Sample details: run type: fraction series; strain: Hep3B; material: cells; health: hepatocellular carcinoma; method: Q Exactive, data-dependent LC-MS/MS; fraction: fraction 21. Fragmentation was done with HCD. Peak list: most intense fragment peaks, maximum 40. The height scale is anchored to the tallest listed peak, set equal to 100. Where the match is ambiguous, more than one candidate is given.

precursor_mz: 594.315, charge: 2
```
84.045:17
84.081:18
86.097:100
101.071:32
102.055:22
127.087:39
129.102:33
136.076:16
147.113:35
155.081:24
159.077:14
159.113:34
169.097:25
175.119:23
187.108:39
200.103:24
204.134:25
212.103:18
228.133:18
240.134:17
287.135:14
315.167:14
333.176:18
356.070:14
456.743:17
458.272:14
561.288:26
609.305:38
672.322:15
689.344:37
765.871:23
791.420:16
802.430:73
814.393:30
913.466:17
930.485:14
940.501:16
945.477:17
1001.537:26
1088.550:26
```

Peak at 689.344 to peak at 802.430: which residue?
That is a gap of 113.086, so it matches leucine or isoleucine (L/I) (residue mass 113.084).

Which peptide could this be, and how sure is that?
VSAQLQDIEGK
Estimated confidence: 99%
Other contenders: none

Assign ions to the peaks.
m/z 84.045: immonium E-18
m/z 84.081: immonium K-17
m/z 86.097: immonium L/I
m/z 101.071: immonium Q
m/z 102.055: immonium E
m/z 129.102: y1-18
m/z 147.113: y1
m/z 159.077: internal-SA
m/z 159.113: a2
m/z 169.097: b2-18
m/z 187.108: b2
m/z 200.103: internal-AQ
m/z 204.134: y2
m/z 240.134: b3-18
m/z 287.135: internal-SAQ
m/z 315.167: y3-18
m/z 333.176: y3
m/z 456.743: y8-18(2+)
m/z 561.288: y5
m/z 672.322: y6-17
m/z 689.344: y6
m/z 802.430: y7
m/z 913.466: y8-17
m/z 930.485: y8
m/z 1001.537: y9
m/z 1088.550: y10